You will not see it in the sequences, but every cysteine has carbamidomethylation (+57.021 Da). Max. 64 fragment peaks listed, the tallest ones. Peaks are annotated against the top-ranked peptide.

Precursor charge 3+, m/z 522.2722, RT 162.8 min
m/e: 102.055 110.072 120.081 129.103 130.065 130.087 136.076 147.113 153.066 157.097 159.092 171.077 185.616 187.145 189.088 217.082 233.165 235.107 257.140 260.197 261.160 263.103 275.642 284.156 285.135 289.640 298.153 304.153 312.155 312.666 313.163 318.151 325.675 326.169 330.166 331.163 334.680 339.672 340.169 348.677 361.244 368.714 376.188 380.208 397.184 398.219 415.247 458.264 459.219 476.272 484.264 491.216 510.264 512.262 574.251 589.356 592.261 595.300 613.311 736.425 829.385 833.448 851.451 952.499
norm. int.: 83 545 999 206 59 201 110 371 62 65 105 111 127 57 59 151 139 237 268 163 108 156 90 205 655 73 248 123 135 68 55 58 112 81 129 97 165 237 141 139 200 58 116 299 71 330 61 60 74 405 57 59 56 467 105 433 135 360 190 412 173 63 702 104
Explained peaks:
110.07,H immonium
120.08,F immonium
129.10,y1-H2O
130.09,y1-NH3
147.11,y1
189.09,int. TD-CO
217.08,int. TD
233.17,int. FL-CO
235.11,int. DF-CO
257.14,a2
260.20,y2
261.16,int. FL
263.10,int. DF
285.14,b2
298.15,b5-H2O^2
312.16,int. LDT-H2O
330.17,int. LDT
348.68,b6-H2O^2
361.24,y3
368.71,y6^2
376.19,int. DFL
380.21,b3-H2O
398.22,b3
458.26,y4-H2O
476.27,y4
484.26,a4
491.22,int. DFLD
512.26,b4
589.36,y5
595.30,b5-H2O
613.31,b5
736.43,y6
829.39,b7
833.45,y7-H2O
851.45,y7
952.50,y8
Candidate peptides: {"HFLNTTDFLDTIK": "secure, 99%"}
Molecular formula: C72H109N17O22
Precursor mass error: +0.9 ppm
Backbone bonds with an ion: 11 of 12
Protein match: Isocitrate dehydrogenase [NADP], mitochondrial (IDH2, P48735)

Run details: The material is from Homo sapiens. Recorded for this sample: method: Q Exactive, LC-MS/MS. Which fragmentation method? HCD.